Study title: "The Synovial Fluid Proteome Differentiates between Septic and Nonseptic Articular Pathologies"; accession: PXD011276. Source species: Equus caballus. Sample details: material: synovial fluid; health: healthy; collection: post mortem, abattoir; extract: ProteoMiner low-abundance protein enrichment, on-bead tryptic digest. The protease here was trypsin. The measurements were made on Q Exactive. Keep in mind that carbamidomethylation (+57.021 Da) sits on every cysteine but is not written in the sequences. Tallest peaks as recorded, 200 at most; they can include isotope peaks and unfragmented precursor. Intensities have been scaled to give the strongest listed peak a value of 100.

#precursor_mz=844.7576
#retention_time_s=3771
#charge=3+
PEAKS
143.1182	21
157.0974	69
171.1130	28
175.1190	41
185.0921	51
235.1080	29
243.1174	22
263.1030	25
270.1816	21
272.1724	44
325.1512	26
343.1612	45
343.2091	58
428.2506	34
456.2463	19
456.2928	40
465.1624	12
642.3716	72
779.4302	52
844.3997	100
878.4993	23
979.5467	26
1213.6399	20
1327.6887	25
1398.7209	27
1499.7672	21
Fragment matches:
175.1190  y1+
272.1724  y2+
343.2091  y3+
456.2928  y4+
642.3716  y5+
779.4302  y6+
878.4993  y7+
979.5467  y8+
1213.6399  y10+
1327.6887  y11+
1398.7209  y12+
1499.7672  y13+
185.0921  b2+
343.1612  b4+
456.2463  b5+
325.1512  b4-H2O+
157.0974  a2+
428.2506  a5+
143.1182  GI-CO internal
171.1130  GI internal
235.1080  FS internal
263.1030  DF internal
465.1624  DFSD internal
Shortlist: {"SPTGIDFSDITANSFTVHWIAPR": "99%"}
Modifications: none
Elemental formula: C115H170N30O35
Calculated mass: 2531.2445 Da
Precursor error: +2.6 ppm
Explained intensity: 85%
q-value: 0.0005
Source protein: Fibronectin (FN1, Q28377)
Taxon: Equus caballus
Observed mass: 2531.251 Da